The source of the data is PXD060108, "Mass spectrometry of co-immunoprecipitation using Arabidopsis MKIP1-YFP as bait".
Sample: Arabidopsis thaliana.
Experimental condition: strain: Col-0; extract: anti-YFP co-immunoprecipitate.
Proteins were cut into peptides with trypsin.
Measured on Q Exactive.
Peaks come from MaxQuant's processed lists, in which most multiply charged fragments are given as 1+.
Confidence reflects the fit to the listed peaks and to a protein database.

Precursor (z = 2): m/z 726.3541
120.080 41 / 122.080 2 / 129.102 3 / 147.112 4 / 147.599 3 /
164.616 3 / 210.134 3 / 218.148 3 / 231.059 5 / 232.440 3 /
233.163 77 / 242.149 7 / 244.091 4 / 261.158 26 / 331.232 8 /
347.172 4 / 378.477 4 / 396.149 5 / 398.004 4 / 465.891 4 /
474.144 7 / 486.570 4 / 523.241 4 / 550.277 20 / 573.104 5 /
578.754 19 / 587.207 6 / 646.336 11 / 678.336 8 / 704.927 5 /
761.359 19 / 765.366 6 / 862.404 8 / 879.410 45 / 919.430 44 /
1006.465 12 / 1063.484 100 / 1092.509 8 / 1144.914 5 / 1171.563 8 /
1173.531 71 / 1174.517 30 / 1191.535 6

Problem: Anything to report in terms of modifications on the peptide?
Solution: No, there is none to report.

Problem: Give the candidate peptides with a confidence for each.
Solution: FLQGSGTDADELAK (99%)

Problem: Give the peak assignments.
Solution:
- 147.112: y1
- 218.148: y2
- 331.232: y3
- 646.336: y6
- 761.359: y7
- 862.404: y8
- 919.430: y9
- 1006.465: y10
- 1063.484: y11
- 1191.535: y12
- 261.158: b2
- 129.102: y1-H2O
- 523.241: y11-H2O(2+)
- 1173.531: y12-H2O
- 1174.517: y12-NH3
- 233.163: a2
- 242.149: internal LQ
- 120.080: immonium F